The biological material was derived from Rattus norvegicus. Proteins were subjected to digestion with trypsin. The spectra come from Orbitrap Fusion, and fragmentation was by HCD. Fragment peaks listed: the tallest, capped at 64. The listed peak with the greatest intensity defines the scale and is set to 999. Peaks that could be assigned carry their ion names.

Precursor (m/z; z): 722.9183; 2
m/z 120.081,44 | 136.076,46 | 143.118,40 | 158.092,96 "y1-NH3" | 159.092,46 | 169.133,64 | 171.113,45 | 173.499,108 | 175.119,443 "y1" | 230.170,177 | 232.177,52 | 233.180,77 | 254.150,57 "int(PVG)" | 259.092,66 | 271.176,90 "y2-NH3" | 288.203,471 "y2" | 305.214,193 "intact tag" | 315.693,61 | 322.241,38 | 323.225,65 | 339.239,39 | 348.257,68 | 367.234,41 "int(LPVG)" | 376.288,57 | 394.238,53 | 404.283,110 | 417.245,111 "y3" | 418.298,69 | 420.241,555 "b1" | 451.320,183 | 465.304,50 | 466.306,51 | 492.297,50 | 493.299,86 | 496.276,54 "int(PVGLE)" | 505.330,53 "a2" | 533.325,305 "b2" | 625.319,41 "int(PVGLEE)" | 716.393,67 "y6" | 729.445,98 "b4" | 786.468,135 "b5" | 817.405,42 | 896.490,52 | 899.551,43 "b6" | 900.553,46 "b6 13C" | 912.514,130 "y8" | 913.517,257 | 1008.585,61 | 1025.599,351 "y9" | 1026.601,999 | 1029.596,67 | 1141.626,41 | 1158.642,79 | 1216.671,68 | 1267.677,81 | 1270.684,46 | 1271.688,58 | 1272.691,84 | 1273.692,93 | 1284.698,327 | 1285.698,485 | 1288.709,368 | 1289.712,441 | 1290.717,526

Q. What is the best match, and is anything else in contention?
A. (+304.21)-DLPVGLEELR (secure)

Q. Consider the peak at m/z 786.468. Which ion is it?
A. The ion observed at m/z 786.468 is b5. It represents the first 5 residues (DLPVG), charge 1+.

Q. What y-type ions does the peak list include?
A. y1, y2, y3, y6, y8 and y9.